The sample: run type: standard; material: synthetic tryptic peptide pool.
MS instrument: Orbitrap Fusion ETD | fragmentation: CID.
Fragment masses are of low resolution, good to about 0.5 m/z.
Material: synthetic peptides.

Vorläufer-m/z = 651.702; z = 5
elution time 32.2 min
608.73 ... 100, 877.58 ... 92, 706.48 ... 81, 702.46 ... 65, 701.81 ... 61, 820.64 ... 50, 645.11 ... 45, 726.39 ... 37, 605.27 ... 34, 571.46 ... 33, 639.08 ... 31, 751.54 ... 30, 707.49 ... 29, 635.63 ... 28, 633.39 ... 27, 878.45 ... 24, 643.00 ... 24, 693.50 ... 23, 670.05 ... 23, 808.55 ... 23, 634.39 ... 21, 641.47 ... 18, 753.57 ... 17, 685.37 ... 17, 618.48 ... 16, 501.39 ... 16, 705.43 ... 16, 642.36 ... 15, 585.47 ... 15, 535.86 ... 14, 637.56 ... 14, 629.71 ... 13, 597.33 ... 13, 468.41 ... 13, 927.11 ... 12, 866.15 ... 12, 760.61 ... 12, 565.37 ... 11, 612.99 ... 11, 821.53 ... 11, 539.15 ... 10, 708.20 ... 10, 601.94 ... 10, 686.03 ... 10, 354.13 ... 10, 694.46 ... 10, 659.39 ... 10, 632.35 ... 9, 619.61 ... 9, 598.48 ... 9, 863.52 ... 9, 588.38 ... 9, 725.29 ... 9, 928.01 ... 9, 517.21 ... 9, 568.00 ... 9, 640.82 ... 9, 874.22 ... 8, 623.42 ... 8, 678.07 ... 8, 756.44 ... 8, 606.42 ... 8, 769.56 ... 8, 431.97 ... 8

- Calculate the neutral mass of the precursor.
  The value is 3253.474 Da, the product of (m/z − 1.00728) and 5.

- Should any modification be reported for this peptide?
  Yes, list oxidation on M19.

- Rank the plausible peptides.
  {"SEHYAAPQLHGYGPMNVNM(ox)AAHHGAGAFFR": 0.98}

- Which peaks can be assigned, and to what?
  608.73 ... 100 ?, 877.58 ... 92 b16^2+, 706.48 ... 81 b13^2+, 702.46 ... 65 ?, 701.81 ... 61 y13^2+, 820.64 ... 50 b15^2+, 645.11 ... 45 y12^2+, 726.39 ... 37 ?, 605.27 ... 34 ?, 571.46 ... 33 y11^2+, 639.08 ... 31 ?, 751.54 ... 30 y14^2+, 707.49 ... 29 ?, 635.63 ... 28 ?, 633.39 ... 27 ?, 878.45 ... 24 ?, 643.00 ... 24 ?, 693.50 ... 23 ?, 670.05 ... 23 ?, 808.55 ... 23 y15^2+, 634.39 ... 21 ?, 641.47 ... 18 ?, 753.57 ... 17 ?, 685.37 ... 17 ?, 618.48 ... 16 ?, 501.39 ... 16 ?, 705.43 ... 16 ?, 642.36 ... 15 ?, 585.47 ... 15 ?, 535.86 ... 14 ?, 637.56 ... 14 ?, 629.71 ... 13 ?, 597.33 ... 13 y5, 468.41 ... 13 ?, 927.11 ... 12 b17^2+, 866.15 ... 12 ?, 760.61 ... 12 ?, 565.37 ... 11 ?, 612.99 ... 11 ?, 821.53 ... 11 ?, 539.15 ... 10 ?, 708.20 ... 10 ?, 601.94 ... 10 ?, 686.03 ... 10 ?, 354.13 ... 10 b3, 694.46 ... 10 ?, 659.39 ... 10 b6, 632.35 ... 9 ?, 619.61 ... 9 ?, 598.48 ... 9 ?, 863.52 ... 9 ?, 588.38 ... 9 b5, 725.29 ... 9 y7, 928.01 ... 9 ?, 517.21 ... 9 b4, 568.00 ... 9 b10^2+, 640.82 ... 9 ?, 874.22 ... 8 y16^2+, 623.42 ... 8 ?, 678.07 ... 8 ?, 756.44 ... 8 b7, 606.42 ... 8 ?, 769.56 ... 8 ?, 431.97 ... 8 y8^2+

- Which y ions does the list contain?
  y5, y7, y8, y11, y12, y13, y14, y15 and y16.